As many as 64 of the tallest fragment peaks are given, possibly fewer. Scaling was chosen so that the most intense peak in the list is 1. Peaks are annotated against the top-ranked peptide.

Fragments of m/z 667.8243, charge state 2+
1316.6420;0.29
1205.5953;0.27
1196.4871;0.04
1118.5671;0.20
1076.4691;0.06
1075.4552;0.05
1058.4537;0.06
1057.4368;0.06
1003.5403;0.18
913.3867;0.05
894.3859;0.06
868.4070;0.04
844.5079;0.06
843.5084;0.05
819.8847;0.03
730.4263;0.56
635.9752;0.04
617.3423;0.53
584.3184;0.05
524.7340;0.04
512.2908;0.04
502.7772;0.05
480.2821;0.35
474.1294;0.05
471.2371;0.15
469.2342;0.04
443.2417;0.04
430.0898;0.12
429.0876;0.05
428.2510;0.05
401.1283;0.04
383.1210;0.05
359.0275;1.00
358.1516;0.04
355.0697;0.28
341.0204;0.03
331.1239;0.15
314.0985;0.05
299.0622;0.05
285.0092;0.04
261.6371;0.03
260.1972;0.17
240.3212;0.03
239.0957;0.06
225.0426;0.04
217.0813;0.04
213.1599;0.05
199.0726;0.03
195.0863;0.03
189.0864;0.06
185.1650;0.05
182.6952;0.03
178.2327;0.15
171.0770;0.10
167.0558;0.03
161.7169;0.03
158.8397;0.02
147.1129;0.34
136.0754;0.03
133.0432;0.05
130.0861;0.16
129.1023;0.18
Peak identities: [(147.1129, "y1"), (260.1972, "y2"), (480.2821, "y4"), (617.3423, "y5"), (730.4263, "y6"), (843.5084, "y7"), (1003.5403, "y8"), (1118.5671, "y9"), (1205.5953, "y10"), (217.0813, "b2"), (1075.4552, "b9"), (129.1023, "y1-H2O"), (130.0861, "y1-NH3"), (199.0726, "b2-H2O"), (314.0985, "b3-H2O"), (474.1294, "b4-H2O"), (894.3859, "b8-H2O"), (1057.4368, "b9-H2O"), (189.0864, "a2"), (195.0863, "internal-HG"), (358.1516, "internal-HGY"), (471.2371, "internal-LHGY"), (133.0432, "immonium C(cam)"), (136.0754, "immonium Y")]
Peptide: ESDC[Carbamidomethyl]ILHGYIK
Certainty: 0.99
Competing matches: none in contention
PTMs: carbamidomethylation on C4
Elemental formula: C58H91N15O19S
Monoisotopic mass: 1333.6336 Da
Intensity explained: 52%
Bond coverage: 9 of 10
Observed mass: 1333.634 Da

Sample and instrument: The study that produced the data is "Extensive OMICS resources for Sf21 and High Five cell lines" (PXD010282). The study covers Spodoptera frugiperda and Trichoplusia ni. Experimental condition: strain: High Five; material: cells; extract: tryptic peptides, high pH reversed-phase prefractionated; method: MaxQuant Andromeda peak list, HCD FTMS. The proteins were cleaved with trypsin. The peak lists were processed by MaxQuant, which moves fragments of known charge to their 1+ m/z.